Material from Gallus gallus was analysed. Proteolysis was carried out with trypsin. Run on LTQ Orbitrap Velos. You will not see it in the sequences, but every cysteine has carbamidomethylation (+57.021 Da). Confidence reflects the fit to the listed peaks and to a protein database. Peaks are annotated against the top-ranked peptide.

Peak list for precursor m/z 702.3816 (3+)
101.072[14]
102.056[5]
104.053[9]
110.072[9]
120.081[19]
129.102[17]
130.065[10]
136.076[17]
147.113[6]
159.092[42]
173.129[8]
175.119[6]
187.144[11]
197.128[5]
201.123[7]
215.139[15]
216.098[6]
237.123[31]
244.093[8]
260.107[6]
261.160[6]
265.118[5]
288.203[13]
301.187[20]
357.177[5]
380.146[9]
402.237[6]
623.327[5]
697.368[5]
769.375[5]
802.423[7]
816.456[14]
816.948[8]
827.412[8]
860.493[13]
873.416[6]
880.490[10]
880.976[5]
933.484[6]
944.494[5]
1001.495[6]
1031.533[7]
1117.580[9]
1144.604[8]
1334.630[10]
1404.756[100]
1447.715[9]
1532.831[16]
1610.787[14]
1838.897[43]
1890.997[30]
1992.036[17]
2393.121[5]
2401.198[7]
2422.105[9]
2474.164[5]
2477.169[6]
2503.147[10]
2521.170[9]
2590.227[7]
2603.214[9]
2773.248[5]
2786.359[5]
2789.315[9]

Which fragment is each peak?
imm(Q) = 101.072, imm(E) = 102.056, imm(M) = 104.053, imm(F) = 120.081, y1-H2O = 129.102, y1 = 147.113, a2 = 187.144, b2-H2O = 197.128, b2 = 215.139, y3 = 301.187, y4 = 402.237, b11++ = 623.327, y15++ = 816.456, y8 = 860.493, y16++ = 880.490, y14 = 1532.831, y17 = 1890.997, y18 = 1992.036

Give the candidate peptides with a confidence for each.
LTMQVSSLQKEPFTITPGK [99%]